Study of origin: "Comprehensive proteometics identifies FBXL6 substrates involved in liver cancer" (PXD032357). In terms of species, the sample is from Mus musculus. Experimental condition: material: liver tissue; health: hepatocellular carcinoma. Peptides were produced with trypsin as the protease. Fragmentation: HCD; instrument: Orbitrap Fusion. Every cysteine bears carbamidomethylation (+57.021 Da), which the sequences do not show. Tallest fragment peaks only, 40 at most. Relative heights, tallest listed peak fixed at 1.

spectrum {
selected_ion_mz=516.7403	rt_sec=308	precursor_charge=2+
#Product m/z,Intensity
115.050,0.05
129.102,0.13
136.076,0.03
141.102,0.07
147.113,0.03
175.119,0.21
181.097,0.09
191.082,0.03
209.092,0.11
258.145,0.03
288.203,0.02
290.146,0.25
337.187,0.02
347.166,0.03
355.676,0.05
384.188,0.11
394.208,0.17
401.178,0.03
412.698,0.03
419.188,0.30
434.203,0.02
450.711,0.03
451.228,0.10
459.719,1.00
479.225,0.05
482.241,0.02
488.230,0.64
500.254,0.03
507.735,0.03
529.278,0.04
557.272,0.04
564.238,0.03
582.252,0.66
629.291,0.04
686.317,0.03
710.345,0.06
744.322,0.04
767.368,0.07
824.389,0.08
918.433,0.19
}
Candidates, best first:
1. [Gln->pyro-Glu]-QPK[GG]YEDR (almost certain)
PTMs: cyclisation to pyroglutamate on the N-terminus and a diglycine remnant of ubiquitin on K3; Calculated mass: 1031.4672 Da; Backbone bonds with an ion: 5 of 6; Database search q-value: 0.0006; Stretches of unproven order: Q1-P2
Ions assigned: immonium Y 136.076, y1+ 175.119, a2+ 181.097, b2-H2O+ 191.082, b2+ 209.092, y2+ 290.146, y3-H2O+ 401.178, y5++ 412.698, y3+ 419.188, b3-NH3+ 434.203, b3+ 451.228, precursor-H2O++ 507.735, y4-H2O+ 564.238, y4+ 582.252, y5+ 824.389